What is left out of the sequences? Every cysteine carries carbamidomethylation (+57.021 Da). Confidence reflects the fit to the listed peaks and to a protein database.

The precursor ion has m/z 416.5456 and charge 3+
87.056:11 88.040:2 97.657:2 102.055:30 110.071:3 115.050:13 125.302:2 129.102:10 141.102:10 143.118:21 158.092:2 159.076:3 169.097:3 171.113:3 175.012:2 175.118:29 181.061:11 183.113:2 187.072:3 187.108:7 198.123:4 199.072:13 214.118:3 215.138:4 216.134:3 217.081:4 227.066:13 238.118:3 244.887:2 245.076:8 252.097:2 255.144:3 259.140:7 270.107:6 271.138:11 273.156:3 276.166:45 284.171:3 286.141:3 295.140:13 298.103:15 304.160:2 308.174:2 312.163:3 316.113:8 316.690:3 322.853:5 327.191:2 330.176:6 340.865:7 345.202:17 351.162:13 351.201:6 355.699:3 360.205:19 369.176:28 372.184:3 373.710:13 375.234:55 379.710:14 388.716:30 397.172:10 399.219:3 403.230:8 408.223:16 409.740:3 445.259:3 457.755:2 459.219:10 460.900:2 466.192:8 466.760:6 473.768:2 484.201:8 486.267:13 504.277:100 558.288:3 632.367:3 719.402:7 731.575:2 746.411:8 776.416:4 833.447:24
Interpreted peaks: y1+ at 175.118; y2+ at 276.166; y3+ at 375.234; y4+ at 504.277; y5+ at 746.411; y5++ at 373.710; y6+ at 833.447; y7++ at 466.760; b2+ at 245.076; b3+ at 316.113; y1-NH3+ at 158.092; y2-NH3+ at 259.140; y4-H2O+ at 486.267; y6-H2O++ at 408.223; y7-H2O++ at 457.755; b2-H2O+ at 227.066; b3-H2O+ at 298.103; b4-H2O+ at 397.172; b5-H2O+ at 484.201; a1+ at 102.055; a2+ at 217.081; internal AV-CO at 143.118; internal DA-CO at 159.076; internal VS-H2O at 169.097; internal AV at 171.113; internal DA at 187.072; internal VS at 187.108; internal DAV at 286.141; internal SK(+114.04)-H2O at 312.163; internal SK(+114.04) at 330.176; internal K(+114.04)E at 372.184; internal SK(+114.04)E at 459.219; internal VSK(+114.04)E at 558.288; immonium D at 88.040
First choice: EDAVSK(+114.04)EVTR [firm]
Modified residues: a diglycine remnant of ubiquitin on K6; Error: -0.3 ppm; Matched intensity: 59%; Backbone bonds with an ion: 8 of 9; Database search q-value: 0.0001; Protein: Translocon-associated protein subunit gamma (Ssr3, Q9DCF9); Protein positions: 93-102

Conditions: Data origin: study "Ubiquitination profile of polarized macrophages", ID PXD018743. Source organism: Mus musculus. Recorded for this sample: material: macrophages; treatment: lipopolysaccharide; extract: K-ε-GG ubiquitin remnant peptide enrichment. Digestion was done with trypsin. Precursors were fragmented using HCD; instrument: Q Exactive.